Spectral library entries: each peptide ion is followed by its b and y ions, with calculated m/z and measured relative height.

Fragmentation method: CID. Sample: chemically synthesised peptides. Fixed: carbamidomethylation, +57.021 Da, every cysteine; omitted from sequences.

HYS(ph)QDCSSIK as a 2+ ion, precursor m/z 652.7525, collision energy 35
mass=260.197, height=4 "y2"
mass=301.130, height=69 "b2"
mass=347.229, height=4 "y3"
mass=356.110, height=1 "b5++"
mass=434.261, height=10 "y4"
mass=436.126, height=2 "b6++"
mass=468.128, height=4 "b3"
mass=479.642, height=2 "b7++"
mass=502.691, height=1 "y8++"
mass=523.158, height=1 "b8++"
mass=579.700, height=3 "b9++"
mass=584.223, height=6 "y9++"
mass=594.292, height=100 "y5"
mass=596.186, height=4 "b4"
mass=709.319, height=15 "y6"
mass=711.213, height=28 "b5"
mass=837.377, height=26 "y7"
mass=871.244, height=6 "b6"
mass=958.276, height=2 "b7"
mass=1004.375, height=34 "y8"
mass=1045.308, height=2 "b8"
mass=1158.392, height=7 "b9"
mass=1167.439, height=7 "y9"

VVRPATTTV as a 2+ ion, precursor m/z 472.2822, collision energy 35
mass=199.144, height=6 "b2"
mass=219.134, height=32 "y2"
mass=320.182, height=14 "y3"
mass=355.245, height=68 "b3"
mass=413.743, height=100 "b8++"
mass=421.229, height=4 "y4"
mass=422.748, height=4 "y8++"
mass=523.335, height=12 "b5"
mass=589.319, height=60 "y6"
mass=624.383, height=32 "b6"
mass=725.430, height=60 "b7"
mass=745.420, height=22 "y7"
mass=826.478, height=44 "b8"

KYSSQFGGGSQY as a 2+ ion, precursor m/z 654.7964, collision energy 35
mass=292.166, height=24 "b2"
mass=310.140, height=14 "y2"
mass=379.198, height=17 "b3"
mass=397.172, height=11 "y3"
mass=454.193, height=6 "y4"
mass=456.714, height=1 "b9++"
mass=466.230, height=14 "b4"
mass=500.230, height=6 "b10++"
mass=511.215, height=15 "y5"
mass=564.259, height=100 "b11++"
mass=568.236, height=62 "y6"
mass=594.288, height=52 "b5"
mass=715.305, height=57 "y7"
mass=741.357, height=88 "b6"
mass=798.378, height=29 "b7"
mass=843.363, height=10 "y8"
mass=855.400, height=25 "b8"
mass=912.421, height=36 "b9"
mass=930.395, height=20 "y9"
mass=999.453, height=40 "b10"
mass=1017.427, height=16 "y10"
mass=1127.512, height=29 "b11"

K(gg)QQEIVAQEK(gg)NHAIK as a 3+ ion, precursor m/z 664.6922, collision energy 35
mass=260.197, height=2 "y2"
mass=314.656, height=3 "b4++"
mass=371.204, height=17 "b2"
mass=412.741, height=6 "y6++"
mass=420.732, height=1 "b6++"
mass=468.293, height=3 "y4"
mass=477.262, height=3 "y7++"
mass=499.262, height=6 "b3"
mass=541.291, height=5 "y8++"
mass=576.810, height=17 "y9++"
mass=582.336, height=3 "y5"
mass=584.801, height=2 "b9++"
mass=626.344, height=100 "y10++"
mass=628.305, height=9 "b4"
mass=682.886, height=14 "y11++"
mass=705.870, height=1 "b10++"
mass=741.389, height=10 "b5"
mass=747.407, height=20 "y12++"
mass=811.436, height=78 "y13++"
mass=824.474, height=9 "y6"
mass=831.421, height=1 "b12++"
mass=840.457, height=10 "b6"
mass=866.940, height=17 "b13++"
mass=875.466, height=13 "y14++"
mass=911.495, height=5 "b7"
mass=923.482, height=22 "b14++"
mass=953.516, height=6 "y7"
mass=1039.553, height=2 "b8"
mass=1081.575, height=2 "y8"
mass=1152.612, height=5 "y9"
mass=1168.596, height=2 "b9"
mass=1251.680, height=1 "y10"

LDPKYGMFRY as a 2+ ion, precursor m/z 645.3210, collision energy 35
mass=482.739, height=2 "y7++"
mass=531.266, height=100 "y8++"
mass=554.784, height=2 "b9++"
mass=617.329, height=1 "b5"
mass=673.313, height=5 "y5"
mass=836.376, height=11 "y6"

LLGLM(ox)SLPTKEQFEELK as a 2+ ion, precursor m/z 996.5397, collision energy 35
mass=631.348, height=4 "b6"
mass=665.350, height=4 "y5"
mass=681.369, height=4 "y11++"
mass=744.432, height=8 "b7"
mass=793.409, height=4 "y6"
mass=798.403, height=8 "y13++"
mass=854.945, height=4 "y14++"
mass=866.945, height=4 "b15++"
mass=883.456, height=29 "y15++"
mass=922.452, height=12 "y7"
mass=923.487, height=8 "b16++"
mass=942.533, height=4 "b9"
mass=1199.670, height=4 "b11"
mass=1248.647, height=100 "y10"
mass=1361.731, height=8 "y11"
mass=1448.763, height=12 "y12"
mass=1732.883, height=8 "b15"

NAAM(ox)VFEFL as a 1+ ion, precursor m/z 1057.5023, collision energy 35
mass=404.160, height=6 "b4"
mass=503.228, height=15 "b5"
mass=555.281, height=2 "y4"
mass=650.297, height=20 "b6"
mass=654.350, height=4 "y5"
mass=779.339, height=40 "b7"
mass=801.385, height=8 "y6"
mass=872.422, height=7 "y7"
mass=926.408, height=100 "b8"

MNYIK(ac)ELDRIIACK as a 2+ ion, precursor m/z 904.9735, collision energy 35
mass=307.143, height=16 "y2"
mass=378.181, height=31 "y3"
mass=409.154, height=16 "b3"
mass=491.265, height=12 "y4"
mass=494.784, height=1 "y8++"
mass=522.238, height=5 "b4"
mass=603.303, height=23 "b9++"
mass=604.349, height=6 "y5"
mass=644.358, height=6 "y10++"
mass=659.845, height=7 "b10++"
mass=692.344, height=8 "b5"
mass=700.900, height=12 "y11++"
mass=716.387, height=3 "b11++"
mass=751.905, height=4 "b12++"
mass=760.450, height=83 "y6"
mass=782.432, height=20 "y12++"
mass=821.386, height=8 "b6"
mass=831.921, height=2 "b13++"
mass=839.453, height=9 "y13++"
mass=875.477, height=18 "y7"
mass=934.470, height=6 "b7"
mass=988.561, height=20 "y8"
mass=1049.497, height=18 "b8"
mass=1117.603, height=28 "y9"
mass=1205.598, height=18 "b9"
mass=1287.709, height=37 "y10"
mass=1318.682, height=32 "b10"
mass=1400.793, height=7 "y11"
mass=1431.766, height=100 "b11"
mass=1502.804, height=69 "b12"
mass=1563.856, height=1 "y12"
mass=1662.834, height=14 "b13"

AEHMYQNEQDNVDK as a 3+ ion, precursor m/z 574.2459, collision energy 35
mass=201.087, height=2 "b2"
mass=262.140, height=18 "y2"
mass=338.146, height=4 "b3"
mass=359.672, height=12 "y6++"
mass=361.208, height=8 "y3"
mass=380.658, height=10 "b6++"
mass=424.193, height=12 "y7++"
mass=437.679, height=20 "b7++"
mass=469.186, height=4 "b4"
mass=475.251, height=12 "y4"
mass=481.215, height=22 "y8++"
mass=502.201, height=58 "b8++"
mass=545.244, height=20 "y9++"
mass=566.230, height=100 "b9++"
mass=590.278, height=48 "y5"
mass=623.743, height=10 "b10++"
mass=626.776, height=8 "y10++"
mass=632.250, height=10 "b5"
mass=680.765, height=6 "b11++"
mass=692.296, height=8 "y11++"
mass=718.337, height=90 "y6"
mass=730.299, height=32 "b12++"
mass=760.308, height=30 "b6"
mass=760.825, height=16 "y12++"
mass=787.812, height=12 "b13++"
mass=847.379, height=20 "y7"
mass=874.351, height=12 "b7"
mass=961.422, height=18 "y8"
mass=1003.394, height=6 "b8"

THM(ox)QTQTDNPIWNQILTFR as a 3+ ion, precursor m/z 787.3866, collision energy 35
mass=268.663, height=5 "y4++"
mass=322.187, height=15 "y2"
mass=386.149, height=2 "b3"
mass=389.235, height=3 "y6++"
mass=423.235, height=82 "y3"
mass=446.256, height=2 "y7++"
mass=480.198, height=3 "b8++"
mass=514.208, height=3 "b4"
mass=536.319, height=64 "y4"
mass=537.219, height=36 "b9++"
mass=539.296, height=20 "y8++"
mass=585.746, height=21 "b10++"
mass=595.838, height=3 "y9++"
mass=615.255, height=5 "b5"
mass=642.288, height=49 "b11++"
mass=644.364, height=57 "y10++"
mass=649.403, height=38 "y5"
mass=701.385, height=16 "y11++"
mass=735.328, height=59 "b12++"
mass=743.314, height=18 "b6"
mass=777.462, height=21 "y6"
mass=809.423, height=8 "y13++"
mass=844.362, height=5 "b7"
mass=856.378, height=43 "b14++"
mass=873.452, height=5 "y14++"
mass=891.505, height=61 "y7"
mass=912.920, height=57 "b15++"
mass=923.976, height=3 "y15++"
mass=959.389, height=10 "b8"
mass=969.462, height=100 "b16++"
mass=1019.986, height=11 "b17++"
mass=1061.523, height=8 "y17++"
mass=1073.432, height=33 "b9"
mass=1077.584, height=100 "y8"
mass=1093.520, height=16 "b18++"
mass=1190.668, height=7 "y9"
mass=1283.568, height=15 "b11"
mass=1287.721, height=11 "y10"

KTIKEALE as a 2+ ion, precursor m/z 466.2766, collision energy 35
mass=148.060, height=21 "y1"
mass=230.150, height=5 "b2"
mass=261.145, height=13 "y2"
mass=332.182, height=3 "y3"
mass=343.234, height=15 "b3"
mass=392.750, height=33 "b7++"
mass=402.229, height=8 "y7++"
mass=471.329, height=5 "b4"
mass=589.319, height=15 "y5"
mass=600.372, height=5 "b5"
mass=671.409, height=10 "b6"
mass=702.403, height=38 "y6"
mass=784.493, height=44 "b7"
mass=803.451, height=100 "y7"